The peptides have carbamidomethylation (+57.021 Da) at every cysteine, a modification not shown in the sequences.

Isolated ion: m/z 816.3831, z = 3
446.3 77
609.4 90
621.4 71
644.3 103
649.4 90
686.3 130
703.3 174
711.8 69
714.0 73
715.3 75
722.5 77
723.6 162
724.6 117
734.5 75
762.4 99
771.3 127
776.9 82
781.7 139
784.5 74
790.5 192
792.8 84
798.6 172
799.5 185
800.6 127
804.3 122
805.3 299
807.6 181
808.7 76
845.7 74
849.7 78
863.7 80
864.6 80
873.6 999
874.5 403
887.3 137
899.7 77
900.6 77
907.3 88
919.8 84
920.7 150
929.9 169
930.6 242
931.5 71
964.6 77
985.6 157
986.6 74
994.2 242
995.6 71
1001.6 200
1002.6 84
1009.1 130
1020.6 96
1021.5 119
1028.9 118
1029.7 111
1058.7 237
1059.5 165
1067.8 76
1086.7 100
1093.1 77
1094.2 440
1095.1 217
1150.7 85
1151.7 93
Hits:
1) DFQEETIRDYENGQLYGLEK (0.99)
Modified residues: none | Molecular formula: C107H159N27O39 | Precursor error: -0.6 ppm | Backbone bonds with an ion: 12 of 19 | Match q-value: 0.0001 | Observed mass: 2446.127 Da | Residues whose order the peaks leave open: D1-F2, E5-T6, R8-E11, G17-L18, E19-K20
Peak annotations: 1001.6 b16 2+; 790.5 b13-H2O 2+; 799.5 b13 2+; 1021.5 y9; 1028.9 y17 2+; 1086.7 b18 2+; 609.4 y5; 649.4 b10 2+ or b5; 907.3 y8; 919.8 b15 2+; 792.8 y13 2+; 863.7 b14 2+; 849.7 y14 2+; 1093.1 y18 2+; 722.5 y6; 964.6 y16 2+; 446.3 y4; 714.0 b11 2+

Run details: Species of origin: Magallana gigas. Sample details: material: gill mitochondria; extract: phosphoprotein-enriched mitochondrial proteins. The protease here was trypsin. Low-resolution MS/MS; allow 0.5 m/z on fragment masses.